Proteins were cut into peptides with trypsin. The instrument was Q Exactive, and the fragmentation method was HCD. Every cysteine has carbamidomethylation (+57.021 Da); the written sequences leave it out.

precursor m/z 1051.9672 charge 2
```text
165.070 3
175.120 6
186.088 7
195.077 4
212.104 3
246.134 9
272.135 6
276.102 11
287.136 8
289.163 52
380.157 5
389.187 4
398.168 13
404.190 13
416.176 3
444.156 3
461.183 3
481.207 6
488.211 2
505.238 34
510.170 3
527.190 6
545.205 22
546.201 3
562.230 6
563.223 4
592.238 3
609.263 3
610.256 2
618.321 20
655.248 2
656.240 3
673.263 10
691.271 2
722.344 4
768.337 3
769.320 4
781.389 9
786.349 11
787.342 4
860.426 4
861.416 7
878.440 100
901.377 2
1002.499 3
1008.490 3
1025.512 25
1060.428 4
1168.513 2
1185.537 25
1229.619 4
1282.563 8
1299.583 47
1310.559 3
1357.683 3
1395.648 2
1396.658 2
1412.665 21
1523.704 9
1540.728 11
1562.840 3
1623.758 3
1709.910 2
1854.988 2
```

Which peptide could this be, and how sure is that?
#1 ETGQM(ox)QLNCFPYLTDNR (99%)

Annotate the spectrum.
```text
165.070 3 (unassigned)
175.120 6 (y1)
186.088 7 (internal GQ)
195.077 4 (unassigned)
212.104 3 (unassigned)
246.134 9 (unassigned)
272.135 6 (y2-NH3)
276.102 11 (internal QM(ox))
287.136 8 (internal TGQ)
289.163 52 (y2)
380.157 5 (unassigned)
389.187 4 (internal M(ox)QL)
398.168 13 (b4-H2O)
404.190 13 (y3)
416.176 3 (b4)
444.156 3 (unassigned)
461.183 3 (internal GQM(ox)Q)
481.207 6 (unassigned)
488.211 2 (y4-NH3)
505.238 34 (y4)
510.170 3 (unassigned)
527.190 6 (unassigned)
545.205 22 (b5-H2O)
546.201 3 (unassigned)
562.230 6 (unassigned)
563.223 4 (b5)
592.238 3 (unassigned)
609.263 3 (unassigned)
610.256 2 (unassigned)
618.321 20 (y5)
655.248 2 (unassigned)
656.240 3 (unassigned)
673.263 10 (b6-H2O)
691.271 2 (b6)
722.344 4 (unassigned)
768.337 3 (unassigned)
769.320 4 (unassigned)
781.389 9 (y6)
786.349 11 (b7-H2O)
787.342 4 (b7-NH3)
860.426 4 (y7-H2O)
861.416 7 (y7-NH3)
878.440 100 (y7)
901.377 2 (b8-NH3)
1002.499 3 (unassigned)
1008.490 3 (y8-NH3)
1025.512 25 (y8)
1060.428 4 (b9-H2O)
1168.513 2 (y9-NH3)
1185.537 25 (y9)
1229.619 4 (unassigned)
1282.563 8 (y10-NH3)
1299.583 47 (y10)
1310.559 3 (unassigned)
1357.683 3 (unassigned)
1395.648 2 (y11-NH3)
1396.658 2 (y11-NH3 13C)
1412.665 21 (y11)
1523.704 9 (y12-NH3)
1540.728 11 (y12)
1562.840 3 (unassigned)
1623.758 3 (y13-CH4SO)
1709.910 2 (unassigned)
1854.988 2 (unassigned)
```

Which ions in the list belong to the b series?
b4, b5 and b6.

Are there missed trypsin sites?
No site was missed.